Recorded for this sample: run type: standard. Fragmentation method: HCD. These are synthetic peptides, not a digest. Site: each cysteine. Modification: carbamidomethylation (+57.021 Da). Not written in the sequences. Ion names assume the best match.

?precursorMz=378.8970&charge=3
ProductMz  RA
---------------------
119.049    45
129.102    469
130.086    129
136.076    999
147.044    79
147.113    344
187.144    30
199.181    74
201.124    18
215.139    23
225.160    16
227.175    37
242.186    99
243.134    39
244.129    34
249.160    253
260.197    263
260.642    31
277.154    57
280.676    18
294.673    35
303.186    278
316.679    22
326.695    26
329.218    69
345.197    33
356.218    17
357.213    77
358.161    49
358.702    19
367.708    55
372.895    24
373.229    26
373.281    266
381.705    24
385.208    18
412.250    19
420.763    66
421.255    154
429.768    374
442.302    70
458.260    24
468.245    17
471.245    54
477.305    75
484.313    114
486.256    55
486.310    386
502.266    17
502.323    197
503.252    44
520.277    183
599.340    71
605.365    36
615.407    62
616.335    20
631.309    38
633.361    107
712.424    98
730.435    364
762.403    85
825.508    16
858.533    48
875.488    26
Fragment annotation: 147.113 y1 +K, 260.197 y2 +I, 373.281 y3 +I, 187.144 y3(2+), 502.323 y4 +E, 615.407 y5 +I, 730.435 y6 +D, 858.533 y7 +K, 429.768 y7(2+), 486.310 y8(2+) +L, 277.154 b2 +YL, 520.277 b4 +KD, 260.642 b4(2+), 633.361 b5 +I, 762.403 b6 +E, 381.705 b6(2+), 875.488 b7 +I, 129.102 y1-H2O, 130.086 y1-NH3, 242.186 y2-H2O, 484.313 y4-H2O, 712.424 y6-H2O, 420.763 y7-H2O(2+), 421.255 y7-NH3(2+), 477.305 y8-H2O(2+), 502.266 b4-H2O, 503.252 b4-NH3, 616.335 b5-NH3, 249.160 a2, 605.365 a5, 372.895 prec-H2O(3+), 199.181 II-CO internal, 215.139 IE-CO internal, 227.175 II internal, 243.134 IE internal, 244.129 KD internal, 356.218 IEI internal, 357.213 LKD internal, 358.161 DIE internal, 471.245 DIEI internal, 486.256 KDIE internal, 136.076 imm. Y, 373.229 prec-H2O(3+)+i
Proposed peptide: YLKDIEIIK (prob. 99%)
Molecular formula: C54H91N11O15; Theoretical neutral mass: 1133.6696 Da; Error: -0.4 ppm; Explained intensity: 86%; Bonds covered: 8 of 8